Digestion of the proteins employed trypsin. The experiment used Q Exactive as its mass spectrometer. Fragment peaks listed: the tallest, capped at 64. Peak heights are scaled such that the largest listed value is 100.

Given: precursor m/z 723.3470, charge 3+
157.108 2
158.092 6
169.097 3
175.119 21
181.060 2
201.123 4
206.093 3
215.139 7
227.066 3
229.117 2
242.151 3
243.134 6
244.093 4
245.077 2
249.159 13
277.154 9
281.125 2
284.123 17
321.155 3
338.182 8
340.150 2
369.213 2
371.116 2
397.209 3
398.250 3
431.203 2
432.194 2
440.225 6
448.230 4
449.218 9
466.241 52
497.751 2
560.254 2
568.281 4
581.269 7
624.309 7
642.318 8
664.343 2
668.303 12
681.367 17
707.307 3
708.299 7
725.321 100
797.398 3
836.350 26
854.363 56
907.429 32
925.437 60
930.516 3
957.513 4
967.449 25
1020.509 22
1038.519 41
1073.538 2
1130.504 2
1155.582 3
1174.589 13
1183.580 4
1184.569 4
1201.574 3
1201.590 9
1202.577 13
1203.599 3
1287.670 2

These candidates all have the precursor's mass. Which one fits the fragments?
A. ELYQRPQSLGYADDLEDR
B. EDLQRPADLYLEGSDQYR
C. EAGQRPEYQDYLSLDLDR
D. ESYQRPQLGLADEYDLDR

Candidate B, EDLQRPADLYLEGSDQYR. The counts of b and y ions that match are 2 for A, 14 for B, 1 for C and 1 for D.

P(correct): 0.99
Interpreted peaks: 725.321 y6+; 925.437 b8+; 854.363 y7+; 466.241 y3+; 1038.519 b9+; 907.429 b8-H2O+; 836.350 y7-H2O+; 967.449 y8+; 1020.509 b9-H2O+; 175.119 y1+; 284.123 int PAD; 249.159 int LY-CO; 668.303 y5+; 1201.590 b10+; 449.218 y3-NH3+; 277.154 int LY; 642.318 b5+; 338.182 y2+; 708.299 y6-NH3+; 581.269 y4+; 624.309 b5-H2O+; 215.139 int LE-CO; 158.092 y1-NH3+; 243.134 int LE; 440.225 int RPAD; 244.093 int DQ; 448.230 y3-H2O+; 1183.580 b10-H2O+; 201.123 int DL-CO; 321.155 y2-NH3+; 169.097 int PA; 707.307 y6-H2O+; 397.209 int PADL; 227.066 b2-H2O+; 398.250 int LQR; 242.151 int LQ; 340.150 b3-H2O+; 1130.504 y9+; 229.117 int DL; 245.077 b2+; 157.108 y1-H2O+